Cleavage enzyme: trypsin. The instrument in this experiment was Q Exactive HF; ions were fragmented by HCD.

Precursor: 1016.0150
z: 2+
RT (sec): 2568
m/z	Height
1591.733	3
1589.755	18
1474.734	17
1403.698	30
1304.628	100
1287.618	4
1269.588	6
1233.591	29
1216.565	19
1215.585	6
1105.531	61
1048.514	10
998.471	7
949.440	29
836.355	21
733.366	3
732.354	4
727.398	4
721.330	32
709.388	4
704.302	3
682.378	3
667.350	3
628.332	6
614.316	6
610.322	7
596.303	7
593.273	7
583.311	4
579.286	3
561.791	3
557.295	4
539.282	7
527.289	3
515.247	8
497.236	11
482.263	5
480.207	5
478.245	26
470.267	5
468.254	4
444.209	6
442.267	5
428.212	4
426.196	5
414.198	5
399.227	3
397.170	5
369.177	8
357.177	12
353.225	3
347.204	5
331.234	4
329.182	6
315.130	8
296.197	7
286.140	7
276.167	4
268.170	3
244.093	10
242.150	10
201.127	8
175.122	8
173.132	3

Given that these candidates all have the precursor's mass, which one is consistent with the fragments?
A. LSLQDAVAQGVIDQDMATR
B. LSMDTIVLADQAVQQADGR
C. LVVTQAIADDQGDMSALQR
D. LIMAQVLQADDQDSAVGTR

Answer A: LSLQDAVAQGVIDQDMATR. Matched b and y ions by option: 19 for A, 2 for B, 1 for C and 3 for D.

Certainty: 99%
Interpreted peaks: 173.13 is a2+, 175.12 is y1+, 242.15 is internal LQ, 244.09 is internal QD, 276.17 is y2+, 286.14 is internal DAV, 296.20 is b3-H2O+, 315.13 is internal QDA, 329.18 is internal SLQ, 347.20 is y3+, 357.18 is internal LQD, 414.20 is internal QDAV, 428.21 is internal LQDA, 442.27 is b4+, 444.21 is internal SLQD, 478.25 is y4+, 539.28 is b5-H2O+, 557.30 is b5+, 593.27 is y5+, 610.32 is b6-H2O+, 628.33 is b6+, 704.30 is y6-NH3+, 709.39 is b7-H2O+, 721.33 is y6+, 727.40 is b7+, 836.36 is y7+, 949.44 is y8+, 1048.51 is y9+, 1105.53 is y10+, 1215.59 is y11-H2O+, 1216.57 is y11-NH3+, 1233.59 is y11+, 1304.63 is y12+, 1403.70 is y13+, 1474.73 is y14+, 1589.76 is y15+